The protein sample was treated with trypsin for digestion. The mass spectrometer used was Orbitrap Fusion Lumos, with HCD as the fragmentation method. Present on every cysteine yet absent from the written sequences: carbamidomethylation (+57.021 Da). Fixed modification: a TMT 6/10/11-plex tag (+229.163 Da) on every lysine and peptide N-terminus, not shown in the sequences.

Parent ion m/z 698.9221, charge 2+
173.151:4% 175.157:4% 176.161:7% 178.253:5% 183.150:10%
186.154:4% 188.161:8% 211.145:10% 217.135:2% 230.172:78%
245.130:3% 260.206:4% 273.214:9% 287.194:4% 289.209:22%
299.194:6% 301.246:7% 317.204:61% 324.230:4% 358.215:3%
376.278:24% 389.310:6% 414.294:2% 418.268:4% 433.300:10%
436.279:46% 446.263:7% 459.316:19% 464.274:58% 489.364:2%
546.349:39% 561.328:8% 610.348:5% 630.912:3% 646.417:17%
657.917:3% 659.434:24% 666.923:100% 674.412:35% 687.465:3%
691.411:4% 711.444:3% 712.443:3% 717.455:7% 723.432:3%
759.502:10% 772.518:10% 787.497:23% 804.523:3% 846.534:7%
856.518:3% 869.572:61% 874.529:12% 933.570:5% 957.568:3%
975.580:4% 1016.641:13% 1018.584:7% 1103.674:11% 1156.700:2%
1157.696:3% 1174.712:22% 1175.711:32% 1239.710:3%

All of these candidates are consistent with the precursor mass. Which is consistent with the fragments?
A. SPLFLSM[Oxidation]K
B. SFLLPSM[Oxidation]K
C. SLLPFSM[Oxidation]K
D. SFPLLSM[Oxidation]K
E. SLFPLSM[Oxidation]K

The answer is D.

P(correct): 0.99
Assignments:
intact tag	230.17
a1	289.21
b1	317.20
internal PLL	324.23
internal FPL	358.22
y1	376.28
a2	436.28
b2-18	446.26
y2-64	459.32
b2	464.27
y3-64	546.35
b3	561.33
y3	610.35
a4	646.42
y4-64	659.43
precursor-64^2	666.92
b4	674.41
y4	723.43
a5	759.50
y5-64	772.52
b5	787.50
a6	846.53
b6-18	856.52
y6-64	869.57
b6	874.53
y6	933.57
b7-64	957.57
y7-64	1016.64